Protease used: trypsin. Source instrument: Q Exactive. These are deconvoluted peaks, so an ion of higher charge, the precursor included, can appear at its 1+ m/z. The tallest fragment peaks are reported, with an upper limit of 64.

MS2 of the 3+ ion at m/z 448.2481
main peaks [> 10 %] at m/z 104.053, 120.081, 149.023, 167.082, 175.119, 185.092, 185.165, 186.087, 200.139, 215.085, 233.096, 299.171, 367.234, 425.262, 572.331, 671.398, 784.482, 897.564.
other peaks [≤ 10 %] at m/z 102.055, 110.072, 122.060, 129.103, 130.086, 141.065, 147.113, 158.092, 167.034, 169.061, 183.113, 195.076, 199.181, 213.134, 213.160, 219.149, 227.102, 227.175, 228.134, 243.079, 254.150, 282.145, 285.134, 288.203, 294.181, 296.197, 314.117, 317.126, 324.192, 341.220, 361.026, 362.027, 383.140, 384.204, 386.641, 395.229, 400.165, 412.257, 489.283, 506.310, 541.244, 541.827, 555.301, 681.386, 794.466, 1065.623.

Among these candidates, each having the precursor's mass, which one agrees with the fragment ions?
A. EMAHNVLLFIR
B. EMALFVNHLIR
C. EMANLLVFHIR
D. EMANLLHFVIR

Option C, EMANLLVFHIR. For the b and y ions, the match counts are 4 for A, 4 for B, 10 for C and 7 for D.

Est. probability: 99%
Marked peaks:
175.119  y1
288.203  y2
425.262  y3
213.134  y3^2
572.331  y4
671.398  y5
784.482  y6
897.564  y7
506.310  y8^2
541.827  y9^2
158.092  y1-17
555.301  y4-17
1065.623  y9-17
243.079  b2-18
314.117  b3-18
541.244  b5-18
102.055  a1
233.096  a2
185.165  internal-LV-28
186.087  internal-AN
199.181  internal-LL-28
200.139  internal-NL-28
213.160  internal-LV
227.175  internal-LL
228.134  internal-NL
285.134  internal-FH
299.171  internal-ANL
317.126  internal-MAN
341.220  internal-NLL
384.204  internal-VFH
412.257  internal-ANLL
104.053  M immonium
110.072  H immonium
120.081  F immonium